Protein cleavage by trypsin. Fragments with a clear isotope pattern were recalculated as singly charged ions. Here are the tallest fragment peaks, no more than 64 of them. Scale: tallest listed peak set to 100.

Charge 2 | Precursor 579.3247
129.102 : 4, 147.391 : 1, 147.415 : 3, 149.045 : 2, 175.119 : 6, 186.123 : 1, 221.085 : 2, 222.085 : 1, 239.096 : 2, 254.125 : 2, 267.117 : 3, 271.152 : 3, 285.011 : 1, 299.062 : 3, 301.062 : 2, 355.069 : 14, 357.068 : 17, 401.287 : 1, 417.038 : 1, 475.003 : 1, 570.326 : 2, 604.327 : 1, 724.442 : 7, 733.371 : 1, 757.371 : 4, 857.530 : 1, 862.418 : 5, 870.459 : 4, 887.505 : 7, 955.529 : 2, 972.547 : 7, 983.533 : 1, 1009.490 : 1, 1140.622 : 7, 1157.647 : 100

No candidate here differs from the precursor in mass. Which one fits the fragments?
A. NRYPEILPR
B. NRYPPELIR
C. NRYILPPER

B fits best. b and y ions with a match: 5 for A, 8 for B and 5 for C.

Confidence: 99%
Annotation: y1 (175.119), y3 (401.287), y6 (724.442), y7 (887.505), b2 (271.152), b6 (757.371), b7 (870.459), b8 (983.533), b2-17 (254.125), precursor-18^2 (570.326), precursor (1157.647)